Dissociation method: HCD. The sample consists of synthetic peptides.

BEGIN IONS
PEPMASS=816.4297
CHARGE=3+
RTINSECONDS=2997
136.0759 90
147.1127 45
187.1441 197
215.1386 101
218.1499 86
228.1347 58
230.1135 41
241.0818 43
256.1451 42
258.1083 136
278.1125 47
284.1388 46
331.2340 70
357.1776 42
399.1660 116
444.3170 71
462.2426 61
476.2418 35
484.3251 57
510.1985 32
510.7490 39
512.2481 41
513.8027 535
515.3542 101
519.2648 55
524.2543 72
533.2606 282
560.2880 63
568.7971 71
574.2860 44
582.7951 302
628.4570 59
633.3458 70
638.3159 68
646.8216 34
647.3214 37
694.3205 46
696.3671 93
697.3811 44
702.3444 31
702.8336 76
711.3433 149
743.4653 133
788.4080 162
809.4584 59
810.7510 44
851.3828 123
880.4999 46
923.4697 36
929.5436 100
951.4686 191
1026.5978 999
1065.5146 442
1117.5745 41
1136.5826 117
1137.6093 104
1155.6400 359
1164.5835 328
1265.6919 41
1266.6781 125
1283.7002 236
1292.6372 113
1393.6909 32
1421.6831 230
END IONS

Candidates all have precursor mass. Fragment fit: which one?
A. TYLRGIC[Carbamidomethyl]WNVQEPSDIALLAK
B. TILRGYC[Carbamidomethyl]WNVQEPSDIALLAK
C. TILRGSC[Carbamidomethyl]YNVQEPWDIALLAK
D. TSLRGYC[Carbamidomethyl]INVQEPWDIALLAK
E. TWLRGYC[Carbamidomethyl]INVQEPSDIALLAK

Option: C; peptide: TILRGSC[Carbamidomethyl]YNVQEPWDIALLAK. b and y ions matched: 9 for A, 11 for B, 24 for C, 21 for D and 9 for E.

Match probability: 0.99
Marked peaks:
136.0759  imm(Y)
147.1127  y(1)
187.1441  a(2)
215.1386  b(2)
218.1499  y(2)
228.1347  internal VQ
230.1135  internal QE-CO
256.1451  internal PW-CO
258.1083  internal QE
278.1125  internal YN
284.1388  internal PW
331.2340  y(3)
357.1776  internal VQE
399.1660  internal PWD
444.3170  y(4)
476.2418  b(8)++
484.3251  b(4)
512.2481  internal PWDI
513.8027  y(9)++
515.3542  y(5)
524.2543  b(9)-H2O++
533.2606  b(9)++
574.2860  b(10)-NH3++
582.7951  b(10)++
633.3458  y(11)-H2O++
638.3159  b(11)-NH3++
646.8216  b(11)++
647.3214  b(11)++ isotope
696.3671  internal PWDIAL
702.3444  b(12)-H2O++
702.8336  b(12)-NH3++
711.3433  b(12)++
743.4653  y(7)
788.4080  b(7)
810.7510  precursor-NH3+++
923.4697  a(8)
929.5436  y(8)
951.4686  b(8)
1026.5978  y(9)
1065.5146  b(9)
1136.5826  a(10)
1155.6400  y(10)
1164.5835  b(10)
1265.6919  y(11)-H2O
1266.6781  y(11)-NH3
1283.7002  y(11)
1292.6372  b(11)
1393.6909  a(12)
1421.6831  b(12)